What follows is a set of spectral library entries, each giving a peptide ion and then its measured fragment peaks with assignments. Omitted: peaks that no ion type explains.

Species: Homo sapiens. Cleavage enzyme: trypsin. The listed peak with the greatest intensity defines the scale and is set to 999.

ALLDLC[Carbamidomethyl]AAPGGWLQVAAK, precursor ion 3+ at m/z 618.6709
129.102 <118> y1-H2O / 130.086 <97> y1-NH3 / 133.043 <105> imm(C(cam))
147.113 <109> y1 / 155.082 <186> int PG / 157.133 <898> a2
159.091 <193> imm(W) / 185.128 <686> b2 / 212.103 <193> int PGG
218.150 <273> y2 / 229.118 <111> int LD / 242.150 <110> int LQ
244.106 <120> int GW / 289.187 <218> y3 / 303.113 <271> int C[Carbamidomethyl]AA
315.204 <127> y6++ / 388.255 <215> y4 / 511.268 <218> int PGGWL
513.793 <441> y10++ / 516.313 <443> y5 / 629.397 <716> y6
639.327 <409> int PGGWLQ / 872.493 <217> y8 / 929.519 <598> y9
1026.573 <999> y10
ID confidence: 99%